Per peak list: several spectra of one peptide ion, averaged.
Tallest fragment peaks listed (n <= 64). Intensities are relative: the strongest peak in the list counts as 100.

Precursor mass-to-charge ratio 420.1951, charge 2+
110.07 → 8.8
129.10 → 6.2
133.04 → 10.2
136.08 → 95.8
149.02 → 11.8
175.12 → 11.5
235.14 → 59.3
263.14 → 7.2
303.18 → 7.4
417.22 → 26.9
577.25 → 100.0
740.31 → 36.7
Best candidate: VYC(+57.02)NAGR, 0.99
Modifications: carbamidomethylation on C3 | Elemental formula: C34H54N12O11S | Theoretical neutral mass: 838.3756 Da | Share of listed intensity explained: 93% | Source protein: Thiosulfate sulfurtransferase PspE (pspE, P23857) | Position in protein: 65-71 | Residues the ladder does not order: A5-G6
Explained peaks: y5 577.25; Y immonium 136.08; a2 235.14; y6 740.31; y4 417.22; y1 175.12; C(cam) immonium 133.04; y3 303.18; b2 263.14

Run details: Species sampled: Escherichia coli. Fragment ions were generated by HCD.